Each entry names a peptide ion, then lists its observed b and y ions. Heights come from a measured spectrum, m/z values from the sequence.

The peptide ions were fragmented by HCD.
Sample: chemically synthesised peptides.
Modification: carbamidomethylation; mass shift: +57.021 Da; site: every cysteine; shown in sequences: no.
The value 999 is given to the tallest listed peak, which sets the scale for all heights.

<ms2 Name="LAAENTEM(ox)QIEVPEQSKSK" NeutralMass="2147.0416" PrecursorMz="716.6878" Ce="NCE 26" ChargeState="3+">
<mass_to_charge>147.113 185.128 234.145 256.166 289.169 362.240 385.208 402.217 449.272 451.751 499.251 516.272 572.814 577.330 600.299 636.843 706.373 710.361 729.341 774.882 803.426 825.406 876.377 882.428 902.494 946.949 982.467 1001.475 1004.435 1017.986 1031.537 1117.519 1144.621 1246.562 1272.679 1345.630 1419.715 1548.757</mass_to_charge>
<h>12 507 31 150 4 16 87 383 47 81 43 30 20 44 25 13 35 80 37 116 999 188 38 437 197 306 944 5 155 338 282 40 63 80 22 22 15 5</h>
<ann>"y1" "b2" "y2" "b3" "y5++" "y3" "b4" "y7++" "y4" "y8++" "b5" "y9++" "y10++" "y5" "b6" "y11++" "y6" "y12++" "b7" "y13++" "y7" "y14++" "b8" "y15++" "y8" "y16++" "y17++" "b18++" "b9" "y18++" "y9" "b10" "y10" "b11" "y11" "b12" "y12" "y13"</ann>
</ms2>

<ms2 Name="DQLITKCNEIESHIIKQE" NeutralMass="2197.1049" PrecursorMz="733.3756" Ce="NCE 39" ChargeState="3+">
<mass_to_charge>148.060 244.093 276.119 357.177 404.214 470.261 517.298 571.309 630.382 767.441 814.409 841.414 854.473 859.434 973.477 1102.520</mass_to_charge>
<h>60 999 98 269 153 23 53 14 21 22 14 12 20 34 11 27</h>
<ann>"y1" "b2" "y2" "b3" "y3" "b4" "y4" "b5" "y5" "y6" "y13++" "b14++" "y7" "b7" "b8" "b9"</ann>
</ms2>

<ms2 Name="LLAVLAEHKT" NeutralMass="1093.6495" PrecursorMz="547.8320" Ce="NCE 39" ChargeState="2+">
<mass_to_charge>120.066 227.175 248.160 293.153 298.213 349.695 385.219 397.281 399.229 434.748 491.290 510.365 514.262 585.299 698.383 797.452 868.489 981.573</mass_to_charge>
<h>16 999 185 3 456 42 419 39 30 21 11 2 69 159 181 90 184 28</h>
<ann>"y1" "b2" "y2" "y5++" "b3" "y6++" "y3" "b4" "y7++" "y8++" "y9++" "b5" "y4" "y5" "y6" "y7" "y8" "y9"</ann>
</ms2>

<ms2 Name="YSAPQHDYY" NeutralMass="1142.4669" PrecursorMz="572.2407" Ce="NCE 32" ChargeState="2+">
<mass_to_charge>182.081 251.103 322.140 342.659 345.145 400.172 411.674 419.193 447.193 481.704 547.251 597.230 684.310 725.289 799.337 822.342 893.379 962.400 980.411</mass_to_charge>
<h>440 683 20 92 99 40 375 5 91 8 11 840 125 81 263 999 439 107 313</h>
<ann>"y1" "b2" "b3" "b6++" "y2" "b7++" "y6++" "b4" "y7++" "b8++" "b5" "y4" "b6" "y5" "b7" "y6" "y7" "b8" "y8"</ann>
</ms2>

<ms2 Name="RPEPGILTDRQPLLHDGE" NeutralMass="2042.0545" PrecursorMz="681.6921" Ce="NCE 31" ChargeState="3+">
<mass_to_charge>148.060 205.082 254.161 320.109 325.685 382.227 383.204 390.698 432.751 457.168 532.778 537.278 568.315 570.252 632.344 640.815 650.362 680.870 683.336 697.357 737.412 763.446 782.410 793.954 830.936 862.484 864.494 919.997 943.984 979.521 1064.548 1179.575 1280.623 1393.707</mass_to_charge>
<h>71 32 58 60 7 11 97 10 17 435 93 42 125 104 225 4 93 33 10 10 379 34 5 999 46 131 8 12 19 66 6 5 11 5</h>
<ann>"y1" "y2" "b2" "y3" "b6++" "b7++" "b3" "y7++" "b8++" "y4" "y9++" "b5" "b10++" "y5" "b11++" "y11++" "b6" "b12++" "y6" "y12++" "b13++" "b7" "y14++" "b14++" "y15++" "b15++" "b8" "b16++" "y17++" "b9" "y9" "y10" "y11" "y12"</ann>
</ms2>

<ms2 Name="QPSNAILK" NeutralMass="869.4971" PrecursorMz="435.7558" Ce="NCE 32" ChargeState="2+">
<mass_to_charge>147.113 260.197 371.727 373.281 444.318 498.231 558.361 645.393 724.399 742.446</mass_to_charge>
<h>999 918 107 190 265 19 156 592 47 51</h>
<ann>"y1" "y2" "y7++" "y3" "y4" "b5" "y5" "y6" "b7" "y7"</ann>
</ms2>